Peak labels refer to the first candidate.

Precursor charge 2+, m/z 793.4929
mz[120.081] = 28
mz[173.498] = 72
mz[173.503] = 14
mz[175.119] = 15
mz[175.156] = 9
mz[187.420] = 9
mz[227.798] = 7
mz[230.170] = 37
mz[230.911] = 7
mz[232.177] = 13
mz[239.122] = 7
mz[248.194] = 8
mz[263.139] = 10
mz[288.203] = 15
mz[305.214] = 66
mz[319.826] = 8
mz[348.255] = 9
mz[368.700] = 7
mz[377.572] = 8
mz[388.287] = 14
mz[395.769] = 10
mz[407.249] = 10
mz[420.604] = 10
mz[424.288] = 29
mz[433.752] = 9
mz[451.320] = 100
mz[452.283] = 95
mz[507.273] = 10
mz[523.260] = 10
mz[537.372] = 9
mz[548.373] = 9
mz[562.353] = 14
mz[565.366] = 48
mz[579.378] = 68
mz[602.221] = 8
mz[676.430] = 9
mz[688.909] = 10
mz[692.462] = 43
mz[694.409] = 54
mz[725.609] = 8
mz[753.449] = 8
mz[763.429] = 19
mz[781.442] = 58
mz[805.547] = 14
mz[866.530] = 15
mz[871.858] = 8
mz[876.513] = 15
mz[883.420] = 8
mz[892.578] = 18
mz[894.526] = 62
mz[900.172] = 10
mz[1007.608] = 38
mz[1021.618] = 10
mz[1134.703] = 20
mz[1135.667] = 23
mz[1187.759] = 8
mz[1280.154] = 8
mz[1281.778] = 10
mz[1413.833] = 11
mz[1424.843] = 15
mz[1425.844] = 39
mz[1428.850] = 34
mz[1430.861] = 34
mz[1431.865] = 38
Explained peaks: 451.32 = y1, 579.38 = y2, 692.46 = y3, 805.55 = y4, 892.58 = y5, 1021.62 = y6, 1134.70 = y7, 452.28 = b1, 565.37 = b2, 694.41 = b3, 781.44 = b4, 894.53 = b5, 1007.61 = b6, 1135.67 = b7, 562.35 = y2-NH3, 763.43 = b4-H2O, 876.51 = b5-H2O, 424.29 = a1, 537.37 = a2, 753.45 = a4, 866.53 = a5, 120.08 = immonium F, 305.21 = tag ion
Possible sequences:
#1 (tmtpro)-FLESLLQK(tmtpro) 99%
Mods: a TMTpro tag on the N-terminus and a TMTpro tag on K8 | Mass error: -1.5 ppm | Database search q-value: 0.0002 | Residues whose order the peaks leave open: none

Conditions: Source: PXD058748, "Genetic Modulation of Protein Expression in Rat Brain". Species of origin: Rattus norvegicus. The sample: material: whole brain. The digesting enzyme was trypsin. Peptides were fragmented with HCD and the spectra were recorded on Orbitrap Fusion.